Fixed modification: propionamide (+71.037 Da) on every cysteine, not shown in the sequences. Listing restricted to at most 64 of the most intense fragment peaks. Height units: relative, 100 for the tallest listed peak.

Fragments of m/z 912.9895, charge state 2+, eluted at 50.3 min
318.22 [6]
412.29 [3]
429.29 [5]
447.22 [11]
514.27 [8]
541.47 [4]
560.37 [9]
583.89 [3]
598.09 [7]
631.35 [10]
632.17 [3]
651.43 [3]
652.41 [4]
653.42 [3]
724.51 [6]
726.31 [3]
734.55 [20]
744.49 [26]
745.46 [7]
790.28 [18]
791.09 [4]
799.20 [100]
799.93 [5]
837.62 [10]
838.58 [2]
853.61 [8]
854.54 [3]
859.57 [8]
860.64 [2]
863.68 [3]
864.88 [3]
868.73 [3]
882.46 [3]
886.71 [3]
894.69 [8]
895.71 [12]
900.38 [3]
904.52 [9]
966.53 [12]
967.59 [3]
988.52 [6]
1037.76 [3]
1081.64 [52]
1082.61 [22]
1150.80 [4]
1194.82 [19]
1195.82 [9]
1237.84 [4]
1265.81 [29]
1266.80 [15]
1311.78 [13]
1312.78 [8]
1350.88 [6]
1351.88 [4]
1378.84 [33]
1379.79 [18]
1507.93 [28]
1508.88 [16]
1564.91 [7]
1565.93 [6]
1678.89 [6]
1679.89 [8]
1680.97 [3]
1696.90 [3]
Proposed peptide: VEERPIIEDIAIEGNK
Assignment confidence: confident
Other possibilities: none in contention
Elemental formula: C79H133N21O28 | Calculated mass: 1823.9629 Da | Error: +0.9 ppm | Share of listed intensity explained: 83% | Backbone bonds with an ion: 14 of 15
Fragment assignments: 318.22 = y3, 429.29 = y4-H2O, 447.22 = y4, 514.27 = b4, 560.37 = y5, 631.35 = y6, 632.17 = y6 isotope, 724.51 = b6, 734.55 = y13(2+), 744.49 = y7, 745.46 = y7 isotope, 790.28 = y14-H2O(2+), 799.20 = y14(2+), 837.62 = b7, 838.58 = b7 isotope, 859.57 = y8, 860.64 = y8 isotope, 863.68 = y15(2+), 966.53 = b8, 967.59 = b8 isotope, 988.52 = y9, 1081.64 = b9, 1082.61 = b9 isotope, 1194.82 = b10, 1195.82 = b10 isotope, 1237.84 = a11, 1265.81 = b11, 1266.80 = b11 isotope, 1311.78 = y12, 1312.78 = y12 isotope, 1350.88 = a12, 1378.84 = b12, 1379.79 = b12 isotope, 1507.93 = b13, 1508.88 = b13 isotope, 1564.91 = b14, 1565.93 = b14 isotope, 1678.89 = b15

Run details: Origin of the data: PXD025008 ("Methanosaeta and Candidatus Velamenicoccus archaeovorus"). Sample conditions: run type: fraction series; organism: Methanosaeta and Candidatus Velamenicoccus archaeovorus (enrichment culture); material: cells; medium: methanogenic medium with limonene as carbon source; extract: 10 000 S pellet (10kS cells); fraction: gel slice 04. The proteins had been digested by trypsin. The instrument in this experiment was LTQ Orbitrap Velos; ions were fragmented by CID. MS2 resolution: low (0.5 m/z tolerance).